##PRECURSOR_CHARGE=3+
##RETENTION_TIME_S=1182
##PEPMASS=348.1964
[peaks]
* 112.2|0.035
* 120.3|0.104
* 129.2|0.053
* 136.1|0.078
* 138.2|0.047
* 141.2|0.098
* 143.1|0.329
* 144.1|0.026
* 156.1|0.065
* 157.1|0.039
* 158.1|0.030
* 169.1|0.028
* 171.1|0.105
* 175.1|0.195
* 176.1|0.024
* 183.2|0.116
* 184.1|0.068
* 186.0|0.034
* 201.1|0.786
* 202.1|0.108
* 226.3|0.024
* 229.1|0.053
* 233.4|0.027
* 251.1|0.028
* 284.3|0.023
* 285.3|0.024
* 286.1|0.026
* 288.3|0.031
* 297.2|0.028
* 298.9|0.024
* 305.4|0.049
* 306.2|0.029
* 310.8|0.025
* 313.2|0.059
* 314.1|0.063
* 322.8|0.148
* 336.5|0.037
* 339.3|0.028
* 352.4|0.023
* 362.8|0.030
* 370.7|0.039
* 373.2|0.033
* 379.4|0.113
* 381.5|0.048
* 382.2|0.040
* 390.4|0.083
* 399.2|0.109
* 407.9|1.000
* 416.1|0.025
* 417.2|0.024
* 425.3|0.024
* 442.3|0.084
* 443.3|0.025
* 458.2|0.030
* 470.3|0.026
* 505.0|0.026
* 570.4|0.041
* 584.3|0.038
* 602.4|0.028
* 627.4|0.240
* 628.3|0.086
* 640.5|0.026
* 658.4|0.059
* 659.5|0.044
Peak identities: y1+ (175.1), a2+ (201.1), b2+ (229.1), b3+ (286.1), y5++ (322.8), y6++ (379.4), b4+ (399.2), y7++ (407.9), y3-NH3+ (442.3), y3-NH3+ M+1 (443.3), b6+ (584.3), y5-NH3+ (627.4), y5-NH3+ M+1 (628.3)
Hits: {"DLGLGQQRR": "98%"}
Matched intensity: 53% | Backbone bonds with an ion: 5 of 8 | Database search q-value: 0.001 | Stretches of unproven order: D1-L2, G5-Q6, Q7-R8

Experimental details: The material is from Methylorubrum extorquens PA1. Sample details: strain: PA1; material: bacterial cells; setting: in planta (Arabidopsis thaliana phyllosphere). Peptides were generated by digestion with trypsin. Peptides were fragmented with HCD and the spectra were recorded on Orbitrap Fusion. Fragments were measured at unit resolution, so match them within 0.5 m/z.